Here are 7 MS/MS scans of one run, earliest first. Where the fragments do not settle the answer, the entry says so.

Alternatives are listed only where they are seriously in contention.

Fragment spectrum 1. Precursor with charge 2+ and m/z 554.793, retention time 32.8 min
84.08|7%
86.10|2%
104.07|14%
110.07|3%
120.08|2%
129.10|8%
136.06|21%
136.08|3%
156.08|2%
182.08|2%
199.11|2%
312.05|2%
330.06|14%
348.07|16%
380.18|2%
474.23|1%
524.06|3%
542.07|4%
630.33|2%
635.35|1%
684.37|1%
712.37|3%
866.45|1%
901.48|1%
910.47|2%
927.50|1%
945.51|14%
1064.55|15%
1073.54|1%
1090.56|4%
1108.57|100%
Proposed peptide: TTRDRVPTY (0.90)
PTMs: none; Precursor neutral mass: 1107.571 Da
Annotation: 136.08: Y immonium; 182.08: y(1); 380.18: y(3); 474.23: b(4); 630.33: b(5); 635.35: y(5); 712.37: b(6)-NH3; 910.47: b(8)-NH3; 927.50: b(8); 1108.57: parent

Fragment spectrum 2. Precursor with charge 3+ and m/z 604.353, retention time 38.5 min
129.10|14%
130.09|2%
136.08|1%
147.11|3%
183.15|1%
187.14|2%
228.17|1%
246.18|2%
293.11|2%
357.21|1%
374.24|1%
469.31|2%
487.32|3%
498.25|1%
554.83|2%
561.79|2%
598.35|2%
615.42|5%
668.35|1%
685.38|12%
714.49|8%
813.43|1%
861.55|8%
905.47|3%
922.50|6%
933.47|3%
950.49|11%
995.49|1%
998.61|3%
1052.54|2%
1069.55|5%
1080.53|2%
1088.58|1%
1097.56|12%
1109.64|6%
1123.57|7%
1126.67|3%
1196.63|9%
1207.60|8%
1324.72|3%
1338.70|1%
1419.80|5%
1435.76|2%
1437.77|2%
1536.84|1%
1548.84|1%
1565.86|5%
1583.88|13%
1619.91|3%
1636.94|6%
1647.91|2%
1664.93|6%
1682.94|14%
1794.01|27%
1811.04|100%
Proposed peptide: KVWRDQHFVKIQVK (0.99)
PTMs: none; Precursor neutral mass: 1810.037 Da
Annotation: 129.10: y(1)-H2O; 130.09: y(1)-NH3; 147.11: y(1); 228.17: b(2); 246.18: y(2); 357.21: y(3)-NH3; 374.24: y(3); 469.31: y(4)-H2O; 487.32: y(4); 598.35: parent-H2O^3; 615.42: y(5); 668.35: b(5)-NH3; 685.38: b(5); 714.49: y(6); 813.43: b(6); 861.55: y(7); 922.50: a(7); 933.47: b(7)-NH3; 950.49: b(7); 998.61: y(8); 1080.53: b(8)-NH3; 1097.56: b(8); 1109.64: y(9)-NH3; 1126.67: y(9); 1196.63: b(9); 1324.72: b(10); 1419.80: b(11)-H2O; 1548.84: b(12)-NH3; 1565.86: b(12); 1583.88: y(12); 1636.94: a(13); 1647.91: b(13)-NH3; 1664.93: b(13); 1682.94: y(13); 1811.04: parent

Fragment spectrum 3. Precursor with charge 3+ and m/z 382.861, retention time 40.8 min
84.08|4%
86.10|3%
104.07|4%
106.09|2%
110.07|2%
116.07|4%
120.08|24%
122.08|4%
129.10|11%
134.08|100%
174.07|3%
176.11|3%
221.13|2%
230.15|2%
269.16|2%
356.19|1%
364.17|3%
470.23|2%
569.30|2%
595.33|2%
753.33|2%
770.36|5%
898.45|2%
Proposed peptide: KTFPTMKM(+15.99)F (0.45) or KTFPTM(+15.99)KMF (0.45)
Precursor neutral mass: 1145.561 Da
Annotation for the leading candidate: 84.08: K-NH3 immonium; 120.08: F immonium; 230.15: b(2); 753.33: y(6)-NH3; 770.36: y(6)

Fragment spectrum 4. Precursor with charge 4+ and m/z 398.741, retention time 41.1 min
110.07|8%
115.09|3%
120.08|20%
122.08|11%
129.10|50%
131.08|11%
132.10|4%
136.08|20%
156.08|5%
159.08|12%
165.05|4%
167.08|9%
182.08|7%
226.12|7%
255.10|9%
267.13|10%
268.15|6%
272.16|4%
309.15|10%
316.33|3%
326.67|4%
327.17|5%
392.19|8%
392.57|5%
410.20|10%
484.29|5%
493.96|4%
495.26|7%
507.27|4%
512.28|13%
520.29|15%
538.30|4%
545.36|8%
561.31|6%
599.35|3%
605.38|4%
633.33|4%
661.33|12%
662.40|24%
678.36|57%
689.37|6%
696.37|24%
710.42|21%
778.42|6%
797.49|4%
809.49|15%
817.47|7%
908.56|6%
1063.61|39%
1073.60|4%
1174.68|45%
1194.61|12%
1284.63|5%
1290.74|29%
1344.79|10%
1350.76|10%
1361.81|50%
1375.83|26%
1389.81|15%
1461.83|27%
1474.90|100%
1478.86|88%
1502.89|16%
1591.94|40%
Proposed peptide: IKRFEQKGFRLVA (0.99)
PTMs: none; Precursor neutral mass: 1590.935 Da
Annotation: 120.08: F immonium; 268.15: b(6)^3; 545.36: b(4); 561.31: int(KRFE); 605.38: y(5); 662.40: y(6); 1290.74: b(10); 1350.76: y(11); 1461.83: y(12)-NH3; 1474.90: a(12); 1478.86: y(12); 1502.89: b(12); 1591.94: parent

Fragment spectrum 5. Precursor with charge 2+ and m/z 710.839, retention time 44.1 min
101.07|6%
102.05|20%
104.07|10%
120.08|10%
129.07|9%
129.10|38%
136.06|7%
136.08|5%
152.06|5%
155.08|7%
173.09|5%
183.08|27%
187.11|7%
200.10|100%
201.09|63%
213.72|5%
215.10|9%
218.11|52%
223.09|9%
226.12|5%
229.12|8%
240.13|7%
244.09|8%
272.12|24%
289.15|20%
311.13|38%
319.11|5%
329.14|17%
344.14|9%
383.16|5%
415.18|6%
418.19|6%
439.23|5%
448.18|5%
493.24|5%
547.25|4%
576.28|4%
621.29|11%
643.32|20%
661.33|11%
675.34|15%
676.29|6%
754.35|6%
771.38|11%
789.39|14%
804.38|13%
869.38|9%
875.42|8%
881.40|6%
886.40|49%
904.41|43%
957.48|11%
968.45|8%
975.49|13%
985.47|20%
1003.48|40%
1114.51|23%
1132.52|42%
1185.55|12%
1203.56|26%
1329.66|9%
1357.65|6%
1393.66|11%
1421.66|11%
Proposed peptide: EAQKGFQDVEAQA (0.99)
PTMs: none; Precursor neutral mass: 1419.663 Da
Annotation: 101.07: Q immonium; 102.05: a(1); 120.08: F immonium; 173.09: a(2); 183.08: b(2)-H2O; 187.11: int(DV-CO); 200.10: y(2)-H2O; 201.09: b(2); 215.10: int(DV); 218.11: y(2); 229.12: int(VE); 244.09: int(QD); 272.12: y(3)-NH3; 289.15: y(3); 311.13: b(3)-H2O; 329.14: b(3); 344.14: int(DVE); 415.18: int(DVEA); 418.19: y(4); 439.23: b(4)-H2O; 448.18: int(GFQD); 493.24: b(9)-H2O^2; 643.32: b(6)-H2O; 661.33: b(6); 771.38: b(7)-H2O; 789.39: b(7); 886.40: b(8)-H2O; 904.41: b(8); 975.49: a(9); 985.47: b(9)-H2O; 1003.48: b(9); 1114.51: b(10)-H2O; 1132.52: b(10); 1185.55: b(11)-H2O; 1203.56: b(11)

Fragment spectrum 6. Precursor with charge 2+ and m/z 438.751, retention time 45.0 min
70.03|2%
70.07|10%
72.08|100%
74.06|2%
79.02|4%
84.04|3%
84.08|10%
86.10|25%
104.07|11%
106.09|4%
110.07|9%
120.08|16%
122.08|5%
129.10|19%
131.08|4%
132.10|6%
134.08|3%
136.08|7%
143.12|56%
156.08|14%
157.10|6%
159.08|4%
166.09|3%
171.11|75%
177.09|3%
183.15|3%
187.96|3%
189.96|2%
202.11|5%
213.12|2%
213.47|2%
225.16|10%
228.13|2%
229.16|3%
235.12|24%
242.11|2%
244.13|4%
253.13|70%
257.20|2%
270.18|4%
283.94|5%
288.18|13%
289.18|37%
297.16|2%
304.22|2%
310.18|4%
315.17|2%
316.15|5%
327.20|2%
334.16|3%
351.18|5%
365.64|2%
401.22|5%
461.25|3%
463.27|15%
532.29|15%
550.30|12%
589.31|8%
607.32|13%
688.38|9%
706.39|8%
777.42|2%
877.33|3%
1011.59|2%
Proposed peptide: VAVGSPIPH (0.99)
PTMs: none; Precursor neutral mass: 875.487 Da
Annotation: 70.07: P immonium; 72.08: V immonium; 86.10: L/I immonium; 110.07: H immonium; 129.10: int(VG-CO); 143.12: a(2); 156.08: y(1); 157.10: int(VG); 171.11: b(2); 228.13: int(AVG); 235.12: y(2)-H2O; 242.11: int(GSP); 244.13: int(VGS); 253.13: y(2); 270.18: b(3); 315.17: int(AVGS); 327.20: b(4); 463.27: y(4); 532.29: y(5)-H2O; 550.30: y(5); 589.31: y(6)-H2O; 607.32: y(6); 688.38: y(7)-H2O; 706.39: y(7); 777.42: y(8)

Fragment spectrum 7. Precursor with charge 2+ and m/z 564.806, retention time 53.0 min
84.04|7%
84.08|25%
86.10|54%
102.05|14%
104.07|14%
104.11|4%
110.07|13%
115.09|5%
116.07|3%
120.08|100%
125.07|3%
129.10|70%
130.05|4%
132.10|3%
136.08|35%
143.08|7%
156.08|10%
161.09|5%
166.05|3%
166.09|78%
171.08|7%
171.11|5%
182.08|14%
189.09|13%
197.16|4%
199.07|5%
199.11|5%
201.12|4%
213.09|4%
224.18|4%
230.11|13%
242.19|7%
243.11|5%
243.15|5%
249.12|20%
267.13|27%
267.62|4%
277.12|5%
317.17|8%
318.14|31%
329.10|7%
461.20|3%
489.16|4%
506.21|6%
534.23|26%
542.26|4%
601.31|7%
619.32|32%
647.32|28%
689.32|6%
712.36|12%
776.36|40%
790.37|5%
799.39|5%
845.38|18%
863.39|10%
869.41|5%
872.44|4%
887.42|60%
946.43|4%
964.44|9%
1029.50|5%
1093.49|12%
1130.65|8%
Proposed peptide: KLPTFDLASH (0.99)
PTMs: none; Precursor neutral mass: 1127.597 Da
Annotation: 84.08: K-NH3 immonium; 86.10: L/I immonium; 110.07: H immonium; 120.08: F immonium; 156.08: y(1); 224.18: b(2)-H2O; 242.19: b(2); 243.11: y(2); 461.20: int(PTFD); 542.26: y(5); 689.32: y(6); 790.37: y(7); 869.41: y(8)-H2O; 887.42: y(8)

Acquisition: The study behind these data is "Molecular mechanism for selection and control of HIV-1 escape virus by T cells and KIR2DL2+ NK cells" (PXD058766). The study's record names Homo sapiens and Human immunodeficiency virus 1. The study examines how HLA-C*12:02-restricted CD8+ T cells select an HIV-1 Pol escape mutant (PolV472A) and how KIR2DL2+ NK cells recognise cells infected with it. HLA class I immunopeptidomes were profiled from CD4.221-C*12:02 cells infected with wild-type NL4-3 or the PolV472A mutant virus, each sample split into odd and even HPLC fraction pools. No protease digestion was performed before the peptides were measured. Recorded on Q Exactive HF.